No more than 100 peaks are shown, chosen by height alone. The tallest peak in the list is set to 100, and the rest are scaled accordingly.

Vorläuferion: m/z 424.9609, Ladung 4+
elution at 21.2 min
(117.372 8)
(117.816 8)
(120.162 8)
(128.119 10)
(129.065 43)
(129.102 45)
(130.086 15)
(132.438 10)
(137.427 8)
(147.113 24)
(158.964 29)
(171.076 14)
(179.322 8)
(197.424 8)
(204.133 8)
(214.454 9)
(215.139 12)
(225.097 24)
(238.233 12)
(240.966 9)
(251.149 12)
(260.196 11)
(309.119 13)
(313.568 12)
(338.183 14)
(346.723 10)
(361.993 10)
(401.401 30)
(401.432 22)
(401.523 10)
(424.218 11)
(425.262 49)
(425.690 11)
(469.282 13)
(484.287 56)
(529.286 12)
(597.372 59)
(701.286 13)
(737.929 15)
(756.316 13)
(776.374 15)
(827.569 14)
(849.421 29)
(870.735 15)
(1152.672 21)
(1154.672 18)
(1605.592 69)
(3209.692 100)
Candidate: TNTSSHQNTEISHLK
Est. probability: 90%
Modified residues: none
Formula: C69H113N23O27
Calculated mass: 1695.8176 Da
Mass error: -1.8 ppm
Intensity explained: 21%
Bonds covered: 4 of 14
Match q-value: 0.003
From protein: Putative vasodilator-stimulated phosphoprotein (A0A3Q0KER6)
Protein's organism: Schistosoma mansoni
Precursor neutral mass: 1695.814 Da
Stretches of unproven order: T1-E10, S12-H13
Annotation: 147.113 = y1 +K, 260.196 = y2 +L, 484.287 = y4 +SH, 597.372 = y5 +I, 129.102 = y1-H2O, 130.086 = y1-NH3

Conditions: The sample was obtained from Schistosoma mansoni. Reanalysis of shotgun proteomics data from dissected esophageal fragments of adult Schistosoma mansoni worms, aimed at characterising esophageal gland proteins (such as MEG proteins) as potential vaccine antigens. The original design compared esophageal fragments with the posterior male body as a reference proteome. Experimental condition: material: esophageal fragment of adult worm; time: adult, 45 days after mouse infection. enzyme=trypsin. Mass spectrometer: Q Exactive HF.